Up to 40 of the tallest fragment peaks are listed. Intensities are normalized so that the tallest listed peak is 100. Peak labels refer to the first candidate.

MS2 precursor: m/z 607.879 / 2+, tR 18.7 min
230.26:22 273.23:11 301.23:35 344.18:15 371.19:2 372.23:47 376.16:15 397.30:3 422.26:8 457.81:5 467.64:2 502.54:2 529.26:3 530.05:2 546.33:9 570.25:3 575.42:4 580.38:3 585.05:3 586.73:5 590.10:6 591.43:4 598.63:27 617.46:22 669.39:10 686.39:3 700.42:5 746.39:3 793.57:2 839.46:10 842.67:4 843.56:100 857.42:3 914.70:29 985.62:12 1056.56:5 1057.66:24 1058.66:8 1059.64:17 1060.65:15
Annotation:
y_1: 376.16
y_2: 546.33
y_3: 617.46
y_4: 746.39
y_5: 843.56
y_5²⁺: 422.26
y_6: 914.70
y_6²⁺: 457.81
b_1: 301.23
b_2: 372.23
b_5: 669.39
b_6: 839.46
b_4-H2O: 580.38
a_1: 273.23
a_2: 344.18
Call: (+229.16)-AAPEAK(+42.01)K(+229.16)
Probability: 0.99
Other candidates: none in contention
Mods: a TMT 6/10/11-plex tag on the N-terminus, acetylation on K6 and a TMT 6/10/11-plex tag on K7
Molecular formula: C49[13C]8H97N11[15N]2O15
Monoisotopic mass: 1213.7436 Da
Explained intensity: 63%
Bond coverage: 6 of 6
Source protein: Nucleolin (NCL, P19338)
Taxon: Homo sapiens
Precursor neutral mass: 1213.743 Da
Residues the ladder does not order: none

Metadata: Species: Homo sapiens. The sample: material: cells; health: high grade serous ovarian cancer; extract: acetyl-lysine peptide enrichment (acetylome); multiplexed conditions: cell line pairs (platinum-sensitive and resistant), carboplatin 8 h, 24 h or vehicle, plus bridge channel. The digestion used trypsin. Recorded with CID fragmentation (instrument: Orbitrap Fusion). MS2 resolution: low (0.5 m/z tolerance).